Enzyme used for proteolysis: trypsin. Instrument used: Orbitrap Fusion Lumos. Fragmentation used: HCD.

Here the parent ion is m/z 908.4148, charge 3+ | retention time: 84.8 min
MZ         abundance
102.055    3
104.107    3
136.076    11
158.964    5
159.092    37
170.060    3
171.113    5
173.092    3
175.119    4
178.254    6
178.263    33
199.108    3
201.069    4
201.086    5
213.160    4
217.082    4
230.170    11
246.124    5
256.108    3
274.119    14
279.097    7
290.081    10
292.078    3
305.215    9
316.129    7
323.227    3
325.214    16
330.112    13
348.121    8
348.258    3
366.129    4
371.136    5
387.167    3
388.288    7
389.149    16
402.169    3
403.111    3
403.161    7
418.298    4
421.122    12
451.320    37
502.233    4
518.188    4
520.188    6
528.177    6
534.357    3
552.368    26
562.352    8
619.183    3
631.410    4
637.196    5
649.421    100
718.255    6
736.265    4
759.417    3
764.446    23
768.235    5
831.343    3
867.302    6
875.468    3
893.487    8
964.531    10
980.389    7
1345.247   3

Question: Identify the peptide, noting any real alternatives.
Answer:
1) MSEMC(cam)EVLVYDSWEAEDPTK(tmtpro): 0.99

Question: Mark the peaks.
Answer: 102.055 imm. E | 136.076 imm. Y | 159.092 imm. W | 171.113 internal-PT-CO | 173.092 internal-EA-CO | 199.108 internal-PT | 201.069 b2-H2O+ | 201.086 internal-EA | 213.160 internal-VL | 217.082 internal-SE | 246.124 internal-SW-CO | 256.108 internal-SW-H2O | 274.119 internal-SW | 279.097 internal-YD | 290.081 internal-C(cam)E | 292.078 internal-MC(cam) | 305.215 tag ion | 316.129 internal-WE | 325.214 y3++ | 330.112 b3-H2O+ | 348.121 b3+ | 366.129 internal-YDS | 371.136 internal-C(cam)EV-H2O | 387.167 internal-WEA | 389.149 internal-C(cam)EV | 403.111 internal-EMC(cam)-H2O | 403.161 internal-SWE | 421.122 internal-EMC(cam) | 451.320 y1+ | 502.233 internal-C(cam)EVL | 518.188 internal-DSWE | 520.188 internal-MC(cam)EV | 534.357 y2-H2O+ | 552.368 y2+ | 631.410 y3-H2O+ | 649.421 y3+ | 764.446 y4+ | 768.235 b6+ | 867.302 b7+ | 893.487 y5+ | 964.531 y6+ | 980.389 b8+